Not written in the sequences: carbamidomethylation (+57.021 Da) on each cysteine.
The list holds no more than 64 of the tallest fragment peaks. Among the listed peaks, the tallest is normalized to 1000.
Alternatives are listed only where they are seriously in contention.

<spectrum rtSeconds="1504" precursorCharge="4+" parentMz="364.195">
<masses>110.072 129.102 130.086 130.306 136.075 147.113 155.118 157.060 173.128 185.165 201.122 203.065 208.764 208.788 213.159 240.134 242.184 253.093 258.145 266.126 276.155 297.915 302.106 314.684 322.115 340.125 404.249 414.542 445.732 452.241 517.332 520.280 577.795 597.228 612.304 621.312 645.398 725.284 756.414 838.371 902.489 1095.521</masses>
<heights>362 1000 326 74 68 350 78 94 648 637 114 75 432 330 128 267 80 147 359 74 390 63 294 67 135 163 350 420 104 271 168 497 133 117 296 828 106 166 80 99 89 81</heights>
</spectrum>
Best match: VLSDHQEQIKEK (almost certain)
Modifications: none
Elemental formula: C62H104N18O22
Explained intensity: 79%
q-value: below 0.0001
Order not fixed by the main ion series: Q6-E7
Fragment assignments:
- 129.102: y1-H2O
- 621.312: y10 2+
- 173.128: internal LS-CO
- 185.165: a2
- 520.280: y8 2+
- 414.542: y10 3+
- 276.155: y2
- 110.072: immonium H
- 258.145: y2-H2O
- 147.113: y1
- 404.249: y3
- 130.086: y1-NH3
- 612.304: y10-H2O 2+
- 452.241: y11 3+
- 517.332: y4
- 340.125: internal SDH
- 253.093: internal DH
- 322.115: internal SDH-H2O
- 577.795: y9 2+
- 213.159: b2
- 201.122: internal LS
- 645.398: y5
- 902.489: y7
- 242.184: internal IK
- 756.414: y6-H2O
- 203.065: internal SD
- 266.126: internal HQ
- 314.684: y5-NH3 2+

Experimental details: Conditions of this sample: organism: Liquorilactobacillus hordei; strain: TMW 1.1822; material: whole culture cells; treatment: none (single culture); time: 10 hour; medium: water kefir medium. Digest: trypsin. The fragmentation method was HCD, and the measurements were made on Q Exactive HF.